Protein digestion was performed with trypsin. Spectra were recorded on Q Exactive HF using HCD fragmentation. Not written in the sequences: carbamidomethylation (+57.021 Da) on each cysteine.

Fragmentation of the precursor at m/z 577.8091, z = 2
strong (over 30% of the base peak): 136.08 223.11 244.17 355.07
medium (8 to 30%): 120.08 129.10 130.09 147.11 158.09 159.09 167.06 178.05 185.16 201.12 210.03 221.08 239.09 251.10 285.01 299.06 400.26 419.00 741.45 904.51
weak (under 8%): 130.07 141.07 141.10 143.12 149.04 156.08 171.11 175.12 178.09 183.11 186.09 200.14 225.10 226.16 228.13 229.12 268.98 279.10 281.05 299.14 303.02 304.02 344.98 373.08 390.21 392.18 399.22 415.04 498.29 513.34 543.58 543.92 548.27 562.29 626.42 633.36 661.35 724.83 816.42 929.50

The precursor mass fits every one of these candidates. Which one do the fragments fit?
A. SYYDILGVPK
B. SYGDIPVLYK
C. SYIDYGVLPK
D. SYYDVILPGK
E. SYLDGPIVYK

A

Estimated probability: 0.99
Ion assignments: 223.11 (a2), 244.17 (y2), 136.08 (immonium Y), 129.10 (y1-H2O), 251.10 (b2), 904.51 (y8), 147.11 (y1), 741.45 (y7), 130.09 (y1-NH3), 400.26 (y4), 626.42 (y6), 399.22 (internal DILG), 513.34 (y5), 226.16 (y2-H2O), 392.18 (internal YDI)